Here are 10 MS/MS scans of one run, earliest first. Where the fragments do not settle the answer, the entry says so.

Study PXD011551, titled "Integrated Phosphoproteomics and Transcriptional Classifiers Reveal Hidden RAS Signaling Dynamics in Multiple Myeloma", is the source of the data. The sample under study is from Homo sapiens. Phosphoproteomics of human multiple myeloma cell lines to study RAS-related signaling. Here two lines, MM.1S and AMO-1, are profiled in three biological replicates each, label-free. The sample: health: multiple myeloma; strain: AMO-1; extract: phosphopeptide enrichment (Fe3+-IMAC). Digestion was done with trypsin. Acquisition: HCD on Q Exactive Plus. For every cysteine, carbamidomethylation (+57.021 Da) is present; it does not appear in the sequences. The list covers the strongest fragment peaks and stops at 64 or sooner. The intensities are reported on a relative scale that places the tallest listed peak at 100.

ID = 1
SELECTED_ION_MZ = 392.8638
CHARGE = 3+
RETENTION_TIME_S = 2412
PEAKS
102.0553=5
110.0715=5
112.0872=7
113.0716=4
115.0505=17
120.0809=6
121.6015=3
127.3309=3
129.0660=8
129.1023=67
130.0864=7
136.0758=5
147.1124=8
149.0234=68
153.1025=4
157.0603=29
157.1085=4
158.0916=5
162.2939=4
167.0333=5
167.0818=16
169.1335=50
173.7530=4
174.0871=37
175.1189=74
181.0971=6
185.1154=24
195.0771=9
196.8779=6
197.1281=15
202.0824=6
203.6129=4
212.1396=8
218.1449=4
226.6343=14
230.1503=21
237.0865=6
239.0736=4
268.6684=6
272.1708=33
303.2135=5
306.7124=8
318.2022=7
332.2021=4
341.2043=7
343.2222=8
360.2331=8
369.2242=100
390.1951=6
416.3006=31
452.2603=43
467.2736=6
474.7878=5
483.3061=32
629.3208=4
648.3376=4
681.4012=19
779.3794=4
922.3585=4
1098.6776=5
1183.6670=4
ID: NSPVTKT(ph)PPR
Estimated confidence: 0.99
PTMs: phosphorylation on T7; Monoisotopic mass: 1175.5700 Da; Matched intensity: 52%; Residues the ladder does not order: N1-S2, P3-V4, T5-T7
Ion assignments: 112.09 (Imm-R-NH3); 157.11 (y1-H2O); 158.09 (y1-NH3); 169.13 (PV-CO internal); 174.09 (a2); 175.12 (y1); 185.12 (y3^2+); 197.13 (PV internal); 202.08 (b2); 212.14 (TK-H2O internal); 226.63 (y4-H3PO4^2+); 230.15 (TK internal); 272.17 (y2); 341.20 (y6-H3PO4^2+); 369.22 (y3); 390.20 (y6^2+); 452.26 (y4-H3PO4); 681.40 (y6-H3PO4); 779.38 (y6)

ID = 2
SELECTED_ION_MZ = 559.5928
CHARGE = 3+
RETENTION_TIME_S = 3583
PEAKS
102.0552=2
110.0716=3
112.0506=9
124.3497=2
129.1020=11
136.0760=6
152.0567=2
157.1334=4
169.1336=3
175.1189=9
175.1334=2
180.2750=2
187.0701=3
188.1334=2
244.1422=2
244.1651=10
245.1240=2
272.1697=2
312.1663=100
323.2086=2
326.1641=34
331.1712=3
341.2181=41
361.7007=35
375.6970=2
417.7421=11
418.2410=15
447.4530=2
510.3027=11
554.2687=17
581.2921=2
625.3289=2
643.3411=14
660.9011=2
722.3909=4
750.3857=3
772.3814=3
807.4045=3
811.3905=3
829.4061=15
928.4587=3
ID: SRSPGS(ph)PVGEGTGSPPK
Estimated confidence: 0.95
PTMs: phosphorylation on S6; Monoisotopic mass: 1675.7567 Da; Matched intensity: 42%; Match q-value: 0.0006; Residues the ladder does not order: S1-R2, P4-V8, G11-S14, P16-K17
Ion assignments: 102.06 (Imm-E); 129.10 (y1-H2O); 244.14 (b2); 244.17 (y2); 323.21 (y3-H2O); 326.16 (b7-H3PO4^2+); 331.17 (b3); 341.22 (y3); 375.70 (b8-H3PO4^2+); 554.27 (b6-H3PO4); 625.33 (y7-H2O); 643.34 (y7); 750.39 (b8-H3PO4); 772.38 (y8); 807.40 (b9-H3PO4); 811.39 (y9-H2O); 829.41 (y9)

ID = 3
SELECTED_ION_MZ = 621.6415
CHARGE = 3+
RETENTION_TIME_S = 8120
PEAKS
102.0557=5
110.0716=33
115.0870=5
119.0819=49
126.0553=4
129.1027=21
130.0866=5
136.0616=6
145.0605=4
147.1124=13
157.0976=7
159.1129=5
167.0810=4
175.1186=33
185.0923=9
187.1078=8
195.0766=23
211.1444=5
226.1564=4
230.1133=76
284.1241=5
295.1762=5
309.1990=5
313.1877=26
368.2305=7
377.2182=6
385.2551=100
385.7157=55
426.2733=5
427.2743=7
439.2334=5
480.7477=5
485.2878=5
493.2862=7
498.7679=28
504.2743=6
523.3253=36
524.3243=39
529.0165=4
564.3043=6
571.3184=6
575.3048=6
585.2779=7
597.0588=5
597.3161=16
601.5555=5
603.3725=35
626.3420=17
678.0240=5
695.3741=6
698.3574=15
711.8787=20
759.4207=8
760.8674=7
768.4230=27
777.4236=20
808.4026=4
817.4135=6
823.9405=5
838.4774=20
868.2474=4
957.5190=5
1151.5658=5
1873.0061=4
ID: TQLSQGRSS(ph)PQLDPLR
Estimated confidence: 0.70
Runners-up: TQLS(ph)QGRSSPQLDPLR (0.10); TQLSQGRS(ph)SPQLDPLR (0.10)
Ion assignments under the best match: 175.12 (y1); 230.11 (b2); 368.23 (y3-NH3); 385.26 (y3); 711.88 (y13-H3PO4^2+); 760.87 (y13^2+); 768.42 (y14-H3PO4^2+); 808.40 (y14-H2O^2+); 817.41 (y14^2+); 838.48 (y7)

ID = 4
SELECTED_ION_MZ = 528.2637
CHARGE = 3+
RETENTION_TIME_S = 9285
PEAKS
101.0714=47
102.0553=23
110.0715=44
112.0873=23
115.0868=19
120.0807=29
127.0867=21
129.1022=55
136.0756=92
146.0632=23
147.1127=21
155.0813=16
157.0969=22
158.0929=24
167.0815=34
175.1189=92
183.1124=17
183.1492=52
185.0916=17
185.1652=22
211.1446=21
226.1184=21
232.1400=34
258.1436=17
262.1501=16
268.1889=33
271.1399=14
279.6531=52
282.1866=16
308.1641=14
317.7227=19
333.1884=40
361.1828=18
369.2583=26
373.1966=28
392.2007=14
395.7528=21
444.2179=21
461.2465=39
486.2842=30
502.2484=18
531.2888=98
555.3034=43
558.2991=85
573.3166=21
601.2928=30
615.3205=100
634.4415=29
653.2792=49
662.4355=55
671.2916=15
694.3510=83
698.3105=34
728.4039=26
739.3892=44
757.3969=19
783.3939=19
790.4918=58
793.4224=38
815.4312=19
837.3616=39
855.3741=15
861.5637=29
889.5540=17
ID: RFS(ph)LSPSLGPQASR
Estimated confidence: 0.95
PTMs: phosphorylation on S3; Monoisotopic mass: 1581.7665 Da; Matched intensity: 40%; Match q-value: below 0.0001; Residues the ladder does not order: R1-S5
Ion assignments: 101.07 (Imm-Q); 112.09 (Imm-R-NH3); 120.08 (Imm-F); 158.09 (y1-NH3); 175.12 (y1); 258.14 (SLG internal); 262.15 (y2); 271.14 (y5-NH3^2+); 279.65 (y5^2+); 308.16 (y6^2+); 333.19 (y3); 373.20 (b3-H3PO4); 444.22 (y4-NH3); 461.25 (y4); 486.28 (b4-H3PO4); 558.30 (y5); 573.32 (b5-H3PO4); 615.32 (y6); 653.28 (b5-H2O); 671.29 (b5); 728.40 (y7); 757.40 (b7-H3PO4); 815.43 (y8); 837.36 (b7-H2O); 855.37 (b7)

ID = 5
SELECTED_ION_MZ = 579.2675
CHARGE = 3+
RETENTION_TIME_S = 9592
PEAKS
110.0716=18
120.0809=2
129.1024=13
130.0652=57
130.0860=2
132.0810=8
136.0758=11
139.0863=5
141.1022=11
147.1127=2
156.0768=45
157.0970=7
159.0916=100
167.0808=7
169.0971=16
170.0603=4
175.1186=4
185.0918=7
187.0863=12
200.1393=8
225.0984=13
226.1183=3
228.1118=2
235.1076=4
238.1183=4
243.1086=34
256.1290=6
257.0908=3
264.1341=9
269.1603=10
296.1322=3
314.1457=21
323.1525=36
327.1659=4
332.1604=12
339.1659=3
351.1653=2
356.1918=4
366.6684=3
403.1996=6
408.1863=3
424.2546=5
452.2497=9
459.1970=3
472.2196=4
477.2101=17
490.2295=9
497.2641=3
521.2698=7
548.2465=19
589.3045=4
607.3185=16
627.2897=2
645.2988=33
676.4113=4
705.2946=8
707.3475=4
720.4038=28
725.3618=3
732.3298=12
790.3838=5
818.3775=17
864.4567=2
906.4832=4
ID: KAS(ph)PPSGLWSPAYASH
Estimated confidence: 0.90
Runners-up: KASPPS(ph)GLWSPAYASH (0.05)
PTMs: phosphorylation on S3; Monoisotopic mass: 1734.7767 Da; Matched intensity: 77%; Residues the ladder does not order: K1-A2, S3-G7
Ion assignments under the best match: 110.07 (Imm-H); 136.08 (Imm-Y); 141.10 (PA-CO internal); 156.08 (y1); 157.10 (PS-CO internal); 159.09 (Imm-W); 167.08 (PS-H2O internal); 169.10 (PA internal); 185.09 (PS internal); 200.14 (b2); 225.10 (y2-H2O); 235.11 (AY internal); 238.12 (SPA-H2O internal); 243.11 (y2); 256.13 (SPA internal); 269.16 (b3-H3PO4); 296.13 (y3-H2O); 314.15 (y3); 323.15 (y6^2+); 332.16 (PAY internal); 339.17 (PPSG internal); 366.67 (y7^2+); 403.20 (PAYA internal); 452.25 (PPSGL internal); 459.20 (y4-H2O); 477.21 (y4); 490.23 (PAYAS internal); 497.26 (b10-H3PO4^2+); 548.25 (y5); 607.32 (b7-H3PO4); 627.29 (y6-H2O); 645.30 (y6); 705.29 (b7); 720.40 (b8-H3PO4); 732.33 (y7); 790.38 (a8); 818.38 (b8); 906.48 (b9-H3PO4)

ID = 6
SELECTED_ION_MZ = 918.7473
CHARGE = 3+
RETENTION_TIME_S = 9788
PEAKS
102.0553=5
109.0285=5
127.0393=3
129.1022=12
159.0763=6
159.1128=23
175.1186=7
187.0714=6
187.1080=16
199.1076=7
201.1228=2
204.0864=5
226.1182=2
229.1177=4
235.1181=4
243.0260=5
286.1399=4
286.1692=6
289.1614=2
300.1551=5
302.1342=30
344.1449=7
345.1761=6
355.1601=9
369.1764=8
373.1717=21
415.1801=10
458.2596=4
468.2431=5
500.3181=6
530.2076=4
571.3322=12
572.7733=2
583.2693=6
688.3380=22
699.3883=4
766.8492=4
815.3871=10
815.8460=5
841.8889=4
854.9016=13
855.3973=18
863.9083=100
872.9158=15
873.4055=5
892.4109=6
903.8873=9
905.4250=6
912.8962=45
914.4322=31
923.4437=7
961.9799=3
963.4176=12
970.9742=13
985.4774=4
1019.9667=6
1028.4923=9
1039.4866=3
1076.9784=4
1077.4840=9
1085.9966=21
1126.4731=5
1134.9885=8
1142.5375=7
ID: SVDALDDLTPPSTAESGSRS(ph)PTSNGGR
Estimated confidence: 0.65
Runners-up: SVDALDDLTPPSTAES(ph)GSRSPTSNGGR (0.15); SVDALDDLTPPSTAESGS(ph)RSPTSNGGR (0.15)
Ion assignments under the best match: 102.06 (Imm-E); 159.08 (DA-CO internal); 159.11 (a2); 175.12 (y1); 187.07 (DA internal); 187.11 (b2); 199.11 (TP internal); 201.12 (LD-CO internal); 229.12 (LD internal); 286.14 (VDA internal); 289.16 (y3); 300.16 (DAL internal); 302.13 (b3); 344.14 (LDD internal); 345.18 (a4); 355.16 (b4-H2O); 373.17 (b4); 415.18 (DALD internal); 468.24 (b5-H2O); 572.77 (y12-H3PO4^2+); 583.27 (b6-H2O); 688.34 (y7); 766.85 (y16-H3PO4^2+); 815.39 (y17-H3PO4^2+); 815.85 (y16^2+); 863.91 (y18-H3PO4^2+); 903.89 (y18-H2O^2+); 912.90 (y18^2+); 914.43 (y19-H3PO4^2+); 963.42 (y19^2+); 970.97 (y20-H3PO4^2+); 1019.97 (y20^2+); 1028.49 (y21-H3PO4^2+); 1077.48 (y21^2+); 1086.00 (y22-H3PO4^2+); 1126.47 (y22-NH3^2+); 1134.99 (y22^2+); 1142.54 (y23-H3PO4^2+)

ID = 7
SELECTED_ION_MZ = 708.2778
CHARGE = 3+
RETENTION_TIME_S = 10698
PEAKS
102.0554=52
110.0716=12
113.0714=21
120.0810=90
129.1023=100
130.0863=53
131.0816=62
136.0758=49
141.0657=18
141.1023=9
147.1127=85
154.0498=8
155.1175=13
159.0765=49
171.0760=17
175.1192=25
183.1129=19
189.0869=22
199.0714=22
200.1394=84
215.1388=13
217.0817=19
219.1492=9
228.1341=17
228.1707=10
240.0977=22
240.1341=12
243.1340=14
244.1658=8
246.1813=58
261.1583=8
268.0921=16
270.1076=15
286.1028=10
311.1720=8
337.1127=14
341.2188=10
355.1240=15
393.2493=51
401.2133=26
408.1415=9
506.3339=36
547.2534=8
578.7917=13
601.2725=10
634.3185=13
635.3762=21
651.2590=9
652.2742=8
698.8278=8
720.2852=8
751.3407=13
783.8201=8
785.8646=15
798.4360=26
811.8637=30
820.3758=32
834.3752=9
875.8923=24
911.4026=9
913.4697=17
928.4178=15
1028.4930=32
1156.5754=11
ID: ASES(ph)SS(ph)EEKDDYEIFVK
Estimated confidence: 0.45
Runners-up: ASES(ph)S(ph)SEEKDDYEIFVK (0.30); AS(ph)ESS(ph)SEEKDDYEIFVK (0.05); AS(ph)ESSS(ph)EEKDDYEIFVK (0.05)
Ion assignments under the best match: 102.06 (Imm-E); 120.08 (Imm-F); 129.10 (y1-H2O); 130.09 (y1-NH3); 131.08 (a2); 136.08 (Imm-Y); 141.07 (b2-H2O); 147.11 (y1); 159.08 (b2); 189.09 (SE-CO internal); 199.07 (SE-H2O internal); 215.14 (EI-CO internal); 217.08 (SE internal); 228.17 (y2-H2O); 243.13 (EI internal); 246.18 (y2); 261.16 (IF internal); 270.11 (b3-H2O); 393.25 (y3); 408.14 (DYE internal); 506.33 (y4); 578.79 (y9^2+); 634.32 (y10-H2O^2+); 635.38 (y5); 785.86 (y13-H3PO4^2+); 798.44 (y6); 913.47 (y7); 1028.49 (y8)

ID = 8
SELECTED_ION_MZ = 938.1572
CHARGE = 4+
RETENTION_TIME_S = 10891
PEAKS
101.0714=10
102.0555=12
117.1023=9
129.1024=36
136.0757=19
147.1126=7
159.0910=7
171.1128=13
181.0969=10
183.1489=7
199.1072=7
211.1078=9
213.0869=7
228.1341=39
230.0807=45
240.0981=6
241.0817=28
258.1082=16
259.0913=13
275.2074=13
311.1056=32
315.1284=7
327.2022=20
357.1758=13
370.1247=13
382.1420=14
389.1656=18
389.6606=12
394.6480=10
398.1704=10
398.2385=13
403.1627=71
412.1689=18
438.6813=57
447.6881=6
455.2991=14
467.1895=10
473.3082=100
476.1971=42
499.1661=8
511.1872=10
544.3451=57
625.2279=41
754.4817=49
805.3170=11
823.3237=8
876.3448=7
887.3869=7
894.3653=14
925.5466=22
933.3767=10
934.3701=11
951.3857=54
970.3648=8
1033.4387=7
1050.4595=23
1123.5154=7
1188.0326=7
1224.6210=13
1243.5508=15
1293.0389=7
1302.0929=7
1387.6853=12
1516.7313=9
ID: YM(ox)AENPTAGVVQEEEEDNLEYDS(ph)DGNPIAPTKK
Estimated confidence: 0.99
PTMs: oxidation on M2 and phosphorylation on S23; Monoisotopic mass: 3748.5975 Da; Matched intensity: 65%; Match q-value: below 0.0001; Residues the ladder does not order: Y1-M2, P6-T7, V11-D24, G25-N26, P27-I28, P30-T31
Ion assignments: 101.07 (Imm-Q); 102.06 (Imm-E); 129.10 (y1-H2O); 136.08 (Imm-Y); 147.11 (y1); 171.11 (PT-CO internal); 181.10 (PT-H2O internal); 199.11 (PT internal); 228.13 (VQ internal); 240.10 (QE-H2O internal); 241.08 (EE-H2O internal); 258.11 (QE internal); 259.09 (EE internal); 275.21 (y2); 311.11 (b2); 315.13 (AEN internal); 327.20 (VVQ internal); 357.18 (VQE internal); 382.14 (b3); 398.24 (APTK internal); 455.30 (y4-H2O); 473.31 (y4); 511.19 (b4); 544.35 (y5); 625.23 (b5); 754.48 (y7); 805.32 (b7-H2O); 823.32 (b7); 887.39 (b9-CH4SO); 894.37 (b8); 925.55 (y9); 933.38 (b9-H2O); 951.39 (b9); 1050.46 (b10); 1188.03 (y21-H3PO4^2+); 1224.62 (y12-H3PO4); 1387.69 (y13-H3PO4); 1516.73 (y14-H3PO4)

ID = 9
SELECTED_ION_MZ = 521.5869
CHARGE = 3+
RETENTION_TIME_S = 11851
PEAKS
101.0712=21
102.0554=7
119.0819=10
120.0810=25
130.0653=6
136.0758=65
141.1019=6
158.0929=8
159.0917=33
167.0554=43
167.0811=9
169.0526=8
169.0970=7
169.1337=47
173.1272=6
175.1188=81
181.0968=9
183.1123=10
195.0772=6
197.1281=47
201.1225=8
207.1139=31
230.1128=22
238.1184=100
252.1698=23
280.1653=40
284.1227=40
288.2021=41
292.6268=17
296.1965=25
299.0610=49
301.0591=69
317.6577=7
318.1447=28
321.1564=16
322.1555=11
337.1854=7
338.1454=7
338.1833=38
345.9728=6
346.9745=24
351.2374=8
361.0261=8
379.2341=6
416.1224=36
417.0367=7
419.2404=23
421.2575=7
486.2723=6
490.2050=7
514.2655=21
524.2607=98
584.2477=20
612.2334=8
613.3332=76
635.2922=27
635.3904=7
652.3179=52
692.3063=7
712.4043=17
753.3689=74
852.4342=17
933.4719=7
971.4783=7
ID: AYT(ph)PVVVTQWYR
Estimated confidence: 0.99
PTMs: phosphorylation on T3; Monoisotopic mass: 1561.7330 Da; Matched intensity: 58%; Residues the ladder does not order: A1-T3, P4-V5
Ion assignments: 101.07 (Imm-Q); 136.08 (Imm-Y); 158.09 (y1-NH3); 159.09 (Imm-W); 169.13 (PV-CO internal); 173.13 (VT-CO internal); 175.12 (y1); 183.11 (VT-H2O internal); 197.13 (PV internal); 201.12 (VT internal); 207.11 (a2); 230.11 (TQ internal); 296.20 (PVV internal); 318.14 (b3-H3PO4); 321.16 (y2-NH3); 338.18 (y2); 416.12 (b3); 514.27 (b5-H3PO4); 524.26 (y3); 584.25 (a5); 612.23 (b5); 613.33 (b6-H3PO4); 635.29 (y4-NH3); 652.32 (y4); 712.40 (b7-H3PO4); 753.37 (y5); 852.43 (y6)

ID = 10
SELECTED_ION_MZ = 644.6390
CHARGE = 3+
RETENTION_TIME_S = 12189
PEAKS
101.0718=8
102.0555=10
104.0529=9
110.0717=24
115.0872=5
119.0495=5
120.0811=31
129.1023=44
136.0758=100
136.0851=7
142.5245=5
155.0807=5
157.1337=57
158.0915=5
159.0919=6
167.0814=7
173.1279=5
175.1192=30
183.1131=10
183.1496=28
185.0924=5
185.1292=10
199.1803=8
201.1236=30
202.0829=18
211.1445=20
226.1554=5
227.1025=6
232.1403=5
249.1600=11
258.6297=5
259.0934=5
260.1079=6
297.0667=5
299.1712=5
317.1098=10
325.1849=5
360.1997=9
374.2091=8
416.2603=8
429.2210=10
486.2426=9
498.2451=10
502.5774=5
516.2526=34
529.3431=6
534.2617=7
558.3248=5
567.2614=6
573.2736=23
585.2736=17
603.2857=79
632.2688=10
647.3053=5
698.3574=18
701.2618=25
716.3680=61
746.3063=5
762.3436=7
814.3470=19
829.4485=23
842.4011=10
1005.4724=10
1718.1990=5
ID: ALNSDMPLYILSSS(ph)QGR
Estimated confidence: 0.85
Runners-up: ALNSDMPLYILSS(ph)SQGR (0.10)
PTMs: phosphorylation on S14; Monoisotopic mass: 1930.8860 Da; Matched intensity: 66%; Residues the ladder does not order: A1-L2, S4-M6, P7-L8, S12-S14
Ion assignments under the best match: 101.07 (Imm-Q); 104.05 (Imm-M); 136.08 (Imm-Y); 157.13 (a2); 158.09 (y1-NH3); 173.13 (LS-CO internal); 175.12 (y1); 183.11 (LS-H2O internal); 183.15 (PL-CO internal); 185.13 (b2); 201.12 (LS internal); 202.08 (NS internal); 211.14 (PL internal); 232.14 (y2); 258.63 (y5-H3PO4^2+); 299.17 (b3); 317.11 (NSD internal); 360.20 (y3); 374.21 (PLY internal); 429.22 (y4-H3PO4); 516.25 (y5-H3PO4); 603.29 (y6-H3PO4); 632.27 (b6); 701.26 (y6); 716.37 (y7-H3PO4); 814.35 (y7); 829.45 (y8-H3PO4); 842.40 (b8); 1005.47 (b9)